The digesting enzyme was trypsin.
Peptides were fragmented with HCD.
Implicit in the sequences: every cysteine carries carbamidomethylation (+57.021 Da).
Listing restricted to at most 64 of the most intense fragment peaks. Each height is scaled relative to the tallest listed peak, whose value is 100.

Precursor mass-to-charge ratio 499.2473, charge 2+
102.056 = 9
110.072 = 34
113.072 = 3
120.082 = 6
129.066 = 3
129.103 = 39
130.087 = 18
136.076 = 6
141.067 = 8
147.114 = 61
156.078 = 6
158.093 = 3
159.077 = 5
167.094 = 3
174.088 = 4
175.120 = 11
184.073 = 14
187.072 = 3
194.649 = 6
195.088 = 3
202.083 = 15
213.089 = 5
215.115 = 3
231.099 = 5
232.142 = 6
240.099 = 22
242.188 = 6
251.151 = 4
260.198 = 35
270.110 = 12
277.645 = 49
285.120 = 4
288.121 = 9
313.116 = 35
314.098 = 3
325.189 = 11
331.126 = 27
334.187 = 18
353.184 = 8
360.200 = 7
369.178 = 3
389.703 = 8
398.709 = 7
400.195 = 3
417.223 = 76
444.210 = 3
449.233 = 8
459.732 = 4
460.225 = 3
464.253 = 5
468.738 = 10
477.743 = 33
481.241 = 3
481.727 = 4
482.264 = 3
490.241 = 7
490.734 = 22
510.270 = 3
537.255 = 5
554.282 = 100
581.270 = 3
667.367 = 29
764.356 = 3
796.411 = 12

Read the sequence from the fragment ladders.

The precursor has m/z 499.2473 and charge 2+, which gives a neutral mass of 996.480 Da.

Starting from water plus a proton (19.018), the y series reads from the C-terminus:
y1 175.120: +156.102 = R
y2 232.142: +57.022 = G
y3 360.200: +128.058 = Q
y4 417.223: +57.023 = G
y5 554.282: +137.059 = H
y6 667.367: +113.085 = L/I
y7 796.411: +129.044 = E
MH+ exceeds the last y ion by 201.08, corresponding to a gap consistent with N + S

b series (read from the N-terminus; start 1.007, a proton):
b2 202.083: +201.076 = a gap consistent with N + S
b3 331.126: +129.043 = E
b4 444.210: +113.084 = L/I
b5 581.270: +137.060 = H

Reading, N- to C-terminus: <gap 201.076>ELHGQGR (unresolved stretches are given as masses). L is written for L/I.

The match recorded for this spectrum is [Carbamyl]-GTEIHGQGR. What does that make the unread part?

[Carbamyl]-GT accounts for the 201.076 gap (calc. 201.075).
The peptide's calculated mass is 996.474 Da.

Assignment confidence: 99%
Assignments:
y1: 175.120
y2: 232.142
y3: 360.200
y4: 417.223
y5: 554.282
y5++: 277.645
y6: 667.367
y6++: 334.187
y7: 796.411
y7++: 398.709
y8++: 449.233
b2: 202.083
b3: 331.126
b4: 444.210
b5: 581.270
y1-NH3: 158.093
y2-NH3: 215.115
y4-NH3: 400.195
y5-NH3: 537.255
y7-H2O++: 389.703
b2-H2O: 184.073
b3-H2O: 313.116
a2: 174.088
prec-H2O++: 490.241
prec-NH3++: 490.734
int HG-CO: 167.094
int HG: 195.088
int TE-H2O: 213.089
int TE: 231.099
int IH: 251.151
int TEIH: 481.241
immonium E: 102.056
immonium H: 110.072